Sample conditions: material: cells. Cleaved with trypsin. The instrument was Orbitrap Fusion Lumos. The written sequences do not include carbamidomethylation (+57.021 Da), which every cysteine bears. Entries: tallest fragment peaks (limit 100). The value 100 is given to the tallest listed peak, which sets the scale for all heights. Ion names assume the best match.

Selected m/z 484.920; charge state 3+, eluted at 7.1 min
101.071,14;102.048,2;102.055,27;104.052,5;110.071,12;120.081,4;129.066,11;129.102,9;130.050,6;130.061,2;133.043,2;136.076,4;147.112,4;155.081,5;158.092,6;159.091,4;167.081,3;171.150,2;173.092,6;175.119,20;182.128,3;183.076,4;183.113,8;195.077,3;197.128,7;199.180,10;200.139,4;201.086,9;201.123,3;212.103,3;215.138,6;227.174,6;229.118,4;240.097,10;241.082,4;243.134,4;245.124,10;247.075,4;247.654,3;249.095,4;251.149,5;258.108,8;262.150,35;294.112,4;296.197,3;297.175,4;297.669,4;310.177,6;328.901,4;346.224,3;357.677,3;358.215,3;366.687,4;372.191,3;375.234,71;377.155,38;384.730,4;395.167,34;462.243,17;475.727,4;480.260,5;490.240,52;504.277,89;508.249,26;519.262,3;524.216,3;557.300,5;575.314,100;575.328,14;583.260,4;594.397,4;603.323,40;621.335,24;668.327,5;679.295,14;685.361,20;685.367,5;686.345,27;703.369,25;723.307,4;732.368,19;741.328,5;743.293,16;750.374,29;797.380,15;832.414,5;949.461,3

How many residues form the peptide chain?
Number of residues: 12.

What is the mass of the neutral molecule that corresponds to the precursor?
1451.738 Da, from (m/z − 1.00728) × 3.

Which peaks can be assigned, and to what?
175.119: y1 +R
262.150: y2 +S
375.234: y3 +L
504.277: y4 +E
575.314: y5 +A
703.369: y6 +Q
832.414: y7 +E
258.108: b2 +EQ
395.167: b3 +H
508.249: b4 +L
621.335: b5 +L
750.374: b6 +E
158.092: y1-NH3
245.124: y2-NH3
557.300: y5-H2O
685.361: y6-H2O
686.345: y6-NH3
240.097: b2-H2O
241.082: b2-NH3
377.155: b3-H2O
490.240: b4-H2O
603.323: b5-H2O
732.368: b6-H2O
366.687: b6-H2O^2+
102.055: a1
173.092: int(AE-CO)
183.076: int(AE-H2O)
183.113: int(LS-H2O)
199.180: int(LL-CO)
201.086: int(AE)
201.123: int(LS)
215.138: int(LE-CO)
227.174: int(LL)
243.134: int(LE)
251.149: int(HL)
101.071: Q immonium
110.071: H immonium

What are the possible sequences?
EQHLLEQAELSR
Certainty: confident, 99%